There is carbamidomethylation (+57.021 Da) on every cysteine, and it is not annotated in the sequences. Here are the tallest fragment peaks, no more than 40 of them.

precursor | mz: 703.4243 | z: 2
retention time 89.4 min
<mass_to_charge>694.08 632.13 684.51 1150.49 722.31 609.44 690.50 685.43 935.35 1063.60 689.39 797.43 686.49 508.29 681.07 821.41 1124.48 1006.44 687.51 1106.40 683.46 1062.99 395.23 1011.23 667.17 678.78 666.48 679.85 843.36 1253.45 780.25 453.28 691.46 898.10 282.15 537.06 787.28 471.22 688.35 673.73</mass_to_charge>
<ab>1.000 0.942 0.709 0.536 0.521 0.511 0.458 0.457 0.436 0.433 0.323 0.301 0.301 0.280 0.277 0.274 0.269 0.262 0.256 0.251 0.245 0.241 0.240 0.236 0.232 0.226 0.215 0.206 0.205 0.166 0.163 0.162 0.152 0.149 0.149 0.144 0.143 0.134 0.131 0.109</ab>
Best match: AALSGANVLTLIEK[Label:13C(6)]
Assignment confidence: high, 99%
Lower-ranked matches: none
Modifications: a heavy SILAC label on K14
Error: +4.0 ppm
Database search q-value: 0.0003
From protein: Prolow-density lipoprotein receptor-related protein 1 (Lrp1, Q91ZX7)
Protein positions: 2362-2375
Taxon: Mus musculus
Neutral mass: 1404.834 Da
Fragment matches: 282.15: y2; 395.23: y3; 453.28: b6-H2O; 471.22: b6; 508.29: y4; 609.44: y5; 632.13: y12 2+; 667.17: b8-NH3; 694.08: p-H2O 2+; 722.31: y6; 780.25: b9-NH3; 797.43: b9; 821.41: y7; 935.35: y8; 1006.44: y9; 1011.23: b11; 1063.60: y10; 1106.40: b12-H2O; 1124.48: b12; 1150.49: y11; 1253.45: b13

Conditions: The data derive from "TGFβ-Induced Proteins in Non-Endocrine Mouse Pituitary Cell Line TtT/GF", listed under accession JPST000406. Sample organism: Mus musculus. Recorded for this sample: strain: TtT/GF; material: cultured cells; silac mix: vehicle (light) and SB431542 TGFβ receptor I inhibitor (heavy); fraction: fraction 12. Proteolysis was carried out with trypsin. These spectra were measured on LTQ Orbitrap. Fragment masses are of low resolution, good to about 0.5 m/z.